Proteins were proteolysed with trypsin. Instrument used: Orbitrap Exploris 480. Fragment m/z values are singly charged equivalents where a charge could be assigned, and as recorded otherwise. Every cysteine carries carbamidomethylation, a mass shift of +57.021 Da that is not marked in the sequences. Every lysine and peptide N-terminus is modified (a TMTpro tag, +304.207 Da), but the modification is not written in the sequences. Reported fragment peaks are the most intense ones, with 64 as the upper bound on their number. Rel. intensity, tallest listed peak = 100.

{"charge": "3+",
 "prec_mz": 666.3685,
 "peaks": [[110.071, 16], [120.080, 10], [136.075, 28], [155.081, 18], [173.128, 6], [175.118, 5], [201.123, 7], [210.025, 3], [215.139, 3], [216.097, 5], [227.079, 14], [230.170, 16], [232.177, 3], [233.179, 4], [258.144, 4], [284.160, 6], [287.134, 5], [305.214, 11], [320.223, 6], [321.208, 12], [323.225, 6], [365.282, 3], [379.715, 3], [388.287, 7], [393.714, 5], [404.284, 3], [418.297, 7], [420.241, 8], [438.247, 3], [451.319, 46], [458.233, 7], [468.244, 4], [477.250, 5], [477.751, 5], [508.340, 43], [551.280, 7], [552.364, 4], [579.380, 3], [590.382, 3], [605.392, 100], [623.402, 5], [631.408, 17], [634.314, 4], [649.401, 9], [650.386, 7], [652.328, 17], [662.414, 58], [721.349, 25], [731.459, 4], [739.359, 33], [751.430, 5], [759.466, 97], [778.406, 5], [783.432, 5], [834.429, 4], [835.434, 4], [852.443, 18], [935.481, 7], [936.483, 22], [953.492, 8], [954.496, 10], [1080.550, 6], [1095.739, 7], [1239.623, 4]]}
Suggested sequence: DMTSITVGEPGPGK 99%
Chemical formula: C74[13C]14H147N17[15N]4O28S
Calculated monoisotopic mass: 1996.0796 Da
Explained intensity: 62%
Cleavages seen: 11 of 13
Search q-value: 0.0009
Observed mass: 1996.084 Da
Fragment assignments: internal-PG = 155.081 | internal-SI-28 = 173.128 | internal-SI = 201.123 | internal-IT = 215.139 | internal-TVG = 258.144 | cleaved tag = 305.214 | b1 = 420.241 | y1 = 451.319 | y2 = 508.340 | b2 = 551.280 | y3 = 605.392 | b3-18 = 634.314 | b3 = 652.328 | y4 = 662.414 | b4-18 = 721.349 | b4 = 739.359 | y5 = 759.466 | b5-18 = 834.429 | b5 = 852.443 | b6-18 = 935.481 | b6 = 953.492